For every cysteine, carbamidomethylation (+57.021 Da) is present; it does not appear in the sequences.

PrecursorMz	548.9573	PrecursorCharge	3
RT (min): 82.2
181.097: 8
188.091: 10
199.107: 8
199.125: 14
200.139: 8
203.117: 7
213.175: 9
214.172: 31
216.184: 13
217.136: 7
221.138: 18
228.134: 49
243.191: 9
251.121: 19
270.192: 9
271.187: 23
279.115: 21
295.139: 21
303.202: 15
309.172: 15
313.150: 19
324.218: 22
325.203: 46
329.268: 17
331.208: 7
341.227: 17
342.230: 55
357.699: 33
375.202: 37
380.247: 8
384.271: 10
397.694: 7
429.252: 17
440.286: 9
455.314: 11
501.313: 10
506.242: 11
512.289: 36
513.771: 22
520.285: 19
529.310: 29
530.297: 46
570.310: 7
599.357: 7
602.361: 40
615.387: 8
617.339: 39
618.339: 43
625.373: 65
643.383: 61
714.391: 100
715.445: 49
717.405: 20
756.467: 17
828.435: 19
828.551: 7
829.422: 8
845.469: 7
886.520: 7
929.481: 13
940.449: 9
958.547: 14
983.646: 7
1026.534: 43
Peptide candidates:
#1 [Carbamyl]-AIFMIPTNPPPTFR [0.99]
Chemical formula: C77H117N19O19S; Backbone bonds with an ion: 9 of 13
What each peak is:
181.097: 8 "unknown"
188.091: 10 "unknown"
199.107: 8 "unknown"
199.125: 14 "unknown"
200.139: 8 "a2"
203.117: 7 "y3-H2O^2"
213.175: 9 "unknown"
214.172: 31 "unknown"
216.184: 13 "unknown"
217.136: 7 "unknown"
221.138: 18 "unknown"
228.134: 49 "b2"
243.191: 9 "unknown"
251.121: 19 "unknown"
270.192: 9 "unknown"
271.187: 23 "unknown"
279.115: 21 "unknown"
295.139: 21 "int. PTN-H2O"
303.202: 15 "unknown"
309.172: 15 "y5^2"
313.150: 19 "int. PTN"
324.218: 22 "unknown"
325.203: 46 "unknown"
329.268: 17 "unknown"
331.208: 7 "unknown"
341.227: 17 "unknown"
342.230: 55 "unknown"
357.699: 33 "y6^2"
375.202: 37 "b3"
380.247: 8 "unknown"
384.271: 10 "unknown"
397.694: 7 "unknown"
429.252: 17 "unknown"
440.286: 9 "unknown"
455.314: 11 "unknown"
501.313: 10 "unknown"
506.242: 11 "b4"
512.289: 36 "unknown"
513.771: 22 "y9^2"
520.285: 19 "y4"
529.310: 29 "unknown"
530.297: 46 "unknown"
570.310: 7 "y10^2"
599.357: 7 "unknown"
602.361: 40 "unknown"
615.387: 8 "unknown"
617.339: 39 "y5"
618.339: 43 "unknown"
625.373: 65 "unknown"
643.383: 61 "unknown"
714.391: 100 "y6"
715.445: 49 "unknown"
717.405: 20 "unknown"
756.467: 17 "unknown"
828.435: 19 "y7"
828.551: 7 "unknown"
829.422: 8 "unknown"
845.469: 7 "unknown"
886.520: 7 "unknown"
929.481: 13 "y8"
940.449: 9 "unknown"
958.547: 14 "unknown"
983.646: 7 "unknown"
1026.534: 43 "y9"

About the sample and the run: This one is from Homo sapiens. The digestion used trypsin. Method used for fragmentation: HCD.